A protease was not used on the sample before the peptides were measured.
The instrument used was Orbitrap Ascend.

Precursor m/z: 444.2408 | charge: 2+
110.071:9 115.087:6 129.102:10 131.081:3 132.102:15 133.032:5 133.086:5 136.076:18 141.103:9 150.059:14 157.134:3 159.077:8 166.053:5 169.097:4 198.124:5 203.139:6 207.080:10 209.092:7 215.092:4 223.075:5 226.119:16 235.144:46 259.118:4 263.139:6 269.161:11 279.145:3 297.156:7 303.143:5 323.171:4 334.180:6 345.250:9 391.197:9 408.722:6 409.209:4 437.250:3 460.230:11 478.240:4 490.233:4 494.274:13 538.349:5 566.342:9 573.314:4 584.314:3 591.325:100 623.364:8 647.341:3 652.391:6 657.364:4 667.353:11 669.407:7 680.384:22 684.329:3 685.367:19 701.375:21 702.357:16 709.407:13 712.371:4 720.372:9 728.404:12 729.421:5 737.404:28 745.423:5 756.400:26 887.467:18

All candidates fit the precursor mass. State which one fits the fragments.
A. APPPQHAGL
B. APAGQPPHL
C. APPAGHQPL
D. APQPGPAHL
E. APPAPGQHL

Best fit: D

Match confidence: 99%
Peak identities:
591.325: y6
887.467: parent
226.119: int(GPA)
702.357: y7-NH3
132.102: y1
494.274: y5
269.161: y2
460.230: int(PGPAH)
141.103: a2
110.071: immonium H
297.156: b3
408.722: y8^2+
323.171: int(PQP)
169.097: b2
437.250: y4
279.145: b3-H2O